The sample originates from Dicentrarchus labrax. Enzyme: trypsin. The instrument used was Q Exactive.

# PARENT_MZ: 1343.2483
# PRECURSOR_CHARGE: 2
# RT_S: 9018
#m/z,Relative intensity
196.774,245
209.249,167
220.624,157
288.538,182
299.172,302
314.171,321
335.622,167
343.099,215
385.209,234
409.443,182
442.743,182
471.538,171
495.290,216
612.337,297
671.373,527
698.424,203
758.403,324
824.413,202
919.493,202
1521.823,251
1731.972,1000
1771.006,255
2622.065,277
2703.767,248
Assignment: AEIANLQTIPLFVQLLYSPVDNVK
Probability correct: 90%
Next best: none
Modified residues: none
Formula: C125H201N29O36
Calculated mass: 2684.4789 Da
Explained intensity: 56%
Cleavages seen: 7 of 23
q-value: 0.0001
Observed mass: 2684.482 Da
Ions assigned: 671.37 y6, 758.40 y7, 1521.82 y13, 1731.97 y15, 314.17 b3, 385.21 b4, 612.34 b6, 824.41 b8-NH3, 299.17 internal IAN, 698.42 internal PLFVQL